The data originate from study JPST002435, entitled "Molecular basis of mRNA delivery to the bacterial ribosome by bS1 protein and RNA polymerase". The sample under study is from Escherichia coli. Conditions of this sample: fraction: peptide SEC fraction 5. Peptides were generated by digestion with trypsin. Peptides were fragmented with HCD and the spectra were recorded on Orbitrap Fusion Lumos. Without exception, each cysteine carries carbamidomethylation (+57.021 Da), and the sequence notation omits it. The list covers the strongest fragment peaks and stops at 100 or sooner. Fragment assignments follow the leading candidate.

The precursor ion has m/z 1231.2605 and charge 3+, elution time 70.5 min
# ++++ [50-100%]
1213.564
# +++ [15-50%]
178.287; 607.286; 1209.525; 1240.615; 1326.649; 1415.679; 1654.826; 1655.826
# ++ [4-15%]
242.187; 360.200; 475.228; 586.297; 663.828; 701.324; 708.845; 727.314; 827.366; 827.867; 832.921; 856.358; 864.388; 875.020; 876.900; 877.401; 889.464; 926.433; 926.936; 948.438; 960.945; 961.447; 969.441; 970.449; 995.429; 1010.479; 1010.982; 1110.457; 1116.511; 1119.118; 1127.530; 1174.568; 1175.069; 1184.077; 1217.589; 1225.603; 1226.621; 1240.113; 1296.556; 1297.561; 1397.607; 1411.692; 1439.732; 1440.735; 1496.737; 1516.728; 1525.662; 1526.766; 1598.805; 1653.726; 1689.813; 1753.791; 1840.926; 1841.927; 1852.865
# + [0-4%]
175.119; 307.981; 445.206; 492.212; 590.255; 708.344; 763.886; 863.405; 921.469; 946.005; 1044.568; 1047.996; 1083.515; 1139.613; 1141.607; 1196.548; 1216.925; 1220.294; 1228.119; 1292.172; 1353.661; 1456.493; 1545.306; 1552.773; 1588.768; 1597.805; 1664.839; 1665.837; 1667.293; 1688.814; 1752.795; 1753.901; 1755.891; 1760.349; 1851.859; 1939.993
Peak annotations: y1 175.119 | y3 360.200 | y4 475.228 | y5 590.255 | y6 727.314 | y7 856.358 | y8 969.441 | y9 1116.511 | y10 1213.564 | y10^2 607.286 | y11 1326.649 | y11^2 663.828 | y12 1439.732 | y13 1526.766 | y13^2 763.886 | y14 1597.805 | y15 1654.826 | y16 1753.901 | y17 1840.926 | y18 1939.993 | b5 586.297 | b6 701.324 | b7 864.388 | b8 995.429 | b9 1110.457 | b10 1209.525 | b11 1296.556 | b12 1397.607 | b13 1525.662 | b14 1653.726 | b14^2 827.366 | b15 1752.795 | b15^2 876.900 | b16 1851.859 | b16^2 926.433 | b19^2 1047.996 | b20^2 1083.515 | b23^2 1240.113 | y10-17 1196.548 | b17-18^2 960.945 | b18-18^2 1010.479 | b22-18^2 1174.568 | b22-17^2 1175.069 | b25-17^2 1353.661 | internal STQQ 445.206 | b14^2 13C 827.867 | b15^2 13C 877.401 | b16^2 13C 926.936 | b17-18^2 13C 961.447 | b18-18^2 13C 1010.982 | b11 13C 1297.561 | y12 13C 1440.735 | y14 13C 1598.805 | y15 13C 1655.826 | b15 13C 1753.791 | y17 13C 1841.927
Best candidate: SRDQVDYMDVSTQQVVSVGASLIPFLEHDDANR [99%]
Mods: none
Molecular formula: C157H247N45O56S
Bond coverage: 27 of 32
Protein: DNA-directed RNA polymerase subunit beta (rpoB, P0A8V4)
Location: 646-678
Observed mass: 3690.760 Da
Residues the ladder does not order: S1-V5, A31-N32